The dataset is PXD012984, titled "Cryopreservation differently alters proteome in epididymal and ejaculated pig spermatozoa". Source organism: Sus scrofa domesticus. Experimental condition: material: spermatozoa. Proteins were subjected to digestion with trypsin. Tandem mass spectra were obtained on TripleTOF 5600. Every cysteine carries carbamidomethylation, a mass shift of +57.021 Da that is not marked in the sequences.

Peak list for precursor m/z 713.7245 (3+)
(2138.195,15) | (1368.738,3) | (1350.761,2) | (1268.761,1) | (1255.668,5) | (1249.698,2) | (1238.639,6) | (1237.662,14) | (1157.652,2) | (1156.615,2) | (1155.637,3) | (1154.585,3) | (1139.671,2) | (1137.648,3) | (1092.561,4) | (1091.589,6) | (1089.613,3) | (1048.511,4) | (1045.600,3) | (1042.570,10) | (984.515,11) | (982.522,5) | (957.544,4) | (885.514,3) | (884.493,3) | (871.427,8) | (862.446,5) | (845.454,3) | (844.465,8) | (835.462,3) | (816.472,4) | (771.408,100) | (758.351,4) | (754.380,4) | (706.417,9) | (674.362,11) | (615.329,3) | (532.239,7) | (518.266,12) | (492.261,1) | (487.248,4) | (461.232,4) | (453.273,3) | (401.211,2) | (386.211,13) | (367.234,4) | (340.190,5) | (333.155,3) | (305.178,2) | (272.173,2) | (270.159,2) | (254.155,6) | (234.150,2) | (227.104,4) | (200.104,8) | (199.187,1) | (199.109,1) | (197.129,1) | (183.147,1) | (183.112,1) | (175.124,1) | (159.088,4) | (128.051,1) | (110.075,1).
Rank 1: AQFGQPEILLGTIPGVGGTQR [0.90]
Mods: none; Elemental formula: C95H155N27O29; Intensity explained: 62%; Cleavages seen: 9 of 20; Order not fixed by the main ion series: A1-Q2, F3-E7, G11-T12, G15-V16, G17-R21
Fragment assignments:
| m/z | ion |
|---|---|
| 771.41 | y8 |
| 1237.66 | b12-18 |
| 386.21 | y8(2+) |
| 518.27 | y5 |
| 984.52 | b9 |
| 674.36 | y7 |
| 1042.57 | y11 |
| 871.43 | b8 |
| 200.10 | b2 |
| 1238.64 | b12-17 |
| 1255.67 | b12 |
| 758.35 | b7 |
| 227.10 | int PE |
| 367.23 | int IPGV |
| 754.38 | y8-17 |
| 333.16 | int QFG |
| 453.27 | int PEIL |
| 1137.65 | y12-18 |
| 1155.64 | y12 |
| 1368.74 | b13 |
| 884.49 | y9 |
| 1350.76 | b13-18 |
| 199.11 | int PE-28 |